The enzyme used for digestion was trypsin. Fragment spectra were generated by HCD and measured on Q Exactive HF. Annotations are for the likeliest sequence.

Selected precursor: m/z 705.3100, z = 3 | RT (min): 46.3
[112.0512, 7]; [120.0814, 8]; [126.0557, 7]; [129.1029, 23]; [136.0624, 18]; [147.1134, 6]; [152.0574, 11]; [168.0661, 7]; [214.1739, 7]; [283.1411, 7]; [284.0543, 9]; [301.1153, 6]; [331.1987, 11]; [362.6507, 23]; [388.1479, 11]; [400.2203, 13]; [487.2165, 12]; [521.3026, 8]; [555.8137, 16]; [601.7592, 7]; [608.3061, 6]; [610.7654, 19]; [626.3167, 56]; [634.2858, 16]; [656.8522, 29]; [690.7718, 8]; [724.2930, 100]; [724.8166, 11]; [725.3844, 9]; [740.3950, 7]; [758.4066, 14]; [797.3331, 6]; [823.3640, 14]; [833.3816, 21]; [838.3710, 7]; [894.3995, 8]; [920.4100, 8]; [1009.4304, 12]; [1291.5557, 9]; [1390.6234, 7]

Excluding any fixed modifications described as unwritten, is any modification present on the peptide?
Yes. Modification list: phosphorylation on S16.

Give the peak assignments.
imm(F) 120.08
y1-H2O 129.10
y1 147.11
int(GQD) 301.12
y3 331.20
y6++ 362.65
int(SGQD) 388.15
y4-H3PO4 400.22
b4 487.22
b11-H2O++ 601.76
b11++ 610.77
y6-H3PO4 626.32
b5 634.29
y6 724.29
y7-H3PO4 725.38
y7 823.36
b7 833.38
y8 894.40
b8 920.41
y9 1009.43
b12 1291.56
b13 1390.62

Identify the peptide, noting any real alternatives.
KENDFAQSGQDAVPES[Phospho]PSK
Confidence in the match: 0.98

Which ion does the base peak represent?
It is y6 at m/z 724.2930: the last 6 residues (PESPSK), charge 1+.

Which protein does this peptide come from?
NUAK family SNF1-like kinase 1 (NUAK1, O60285), residues 373 to 391.

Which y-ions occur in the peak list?
y1, y3, y6, y7, y8 and y9.

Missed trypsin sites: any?
The peptide has 1, after K1.